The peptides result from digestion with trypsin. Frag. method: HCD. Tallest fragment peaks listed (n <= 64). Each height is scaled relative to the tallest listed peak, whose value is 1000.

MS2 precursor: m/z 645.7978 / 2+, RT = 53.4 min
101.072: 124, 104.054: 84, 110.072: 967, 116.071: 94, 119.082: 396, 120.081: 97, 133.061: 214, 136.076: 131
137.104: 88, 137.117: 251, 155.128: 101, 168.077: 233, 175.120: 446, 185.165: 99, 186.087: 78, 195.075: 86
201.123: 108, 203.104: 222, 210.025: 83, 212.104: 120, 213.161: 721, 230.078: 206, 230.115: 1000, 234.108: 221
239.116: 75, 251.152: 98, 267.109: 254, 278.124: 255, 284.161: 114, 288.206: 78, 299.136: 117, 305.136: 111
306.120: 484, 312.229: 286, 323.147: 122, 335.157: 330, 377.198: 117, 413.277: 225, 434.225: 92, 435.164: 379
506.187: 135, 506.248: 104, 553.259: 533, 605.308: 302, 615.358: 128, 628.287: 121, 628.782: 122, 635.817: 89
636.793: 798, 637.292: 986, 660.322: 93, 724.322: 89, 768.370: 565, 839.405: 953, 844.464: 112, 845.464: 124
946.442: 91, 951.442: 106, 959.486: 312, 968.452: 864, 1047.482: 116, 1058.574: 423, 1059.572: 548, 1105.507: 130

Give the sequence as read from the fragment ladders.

The precursor's neutral mass is 1289.581 Da, given m/z 645.7978 and charge 2+.

y ions, from the C-terminus, starting at water plus a proton (19.018):
y1 175.120: +156.102 = R
y3 377.198: +202.078 = a mass that would fit A + M, or D + S, or T + T
y4 506.248: +129.050 = E
y5 605.308: +99.060 = V
y6 768.370: +163.062 = Y
y7 839.405: +71.035 = A
y8 968.452: +129.047 = E
y9 1105.507: +137.055 = H
From the last y ion to the intact peptide (MH+): 185.08 = a mass that would fit A + N, or G + Q

For the b series, read from the N-terminus and start from a proton (1.007):
b2 186.087: +185.080 = a mass that would fit A + N, or G + Q
b3 323.147: +137.060 = H

These steps get as far as [185.080 Da]HEAYVE[202.078 Da]R, leaving the gaps open.

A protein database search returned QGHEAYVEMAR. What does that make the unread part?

Gap 185.080 -> QG (185.080)
Gap 202.078 -> MA (202.078)
Its calculated mass is 1289.582 Da, and the precursor gives 1289.581.

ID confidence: 99%
Peak identities:
101.072  a1
104.054  Imm-M
110.072  Imm-H
136.076  Imm-Y
168.077  b2-H2O
175.120  y1
186.087  b2
239.116  internal HE-CO
267.109  internal HE
305.136  b3-H2O
306.120  b3-NH3
323.147  b3
377.198  y3
435.164  b4-NH3
506.248  y4
553.259  y9++
605.308  y5
636.793  parent-H2O++
637.292  parent-NH3++
768.370  y6
839.405  y7
968.452  y8
1105.507  y9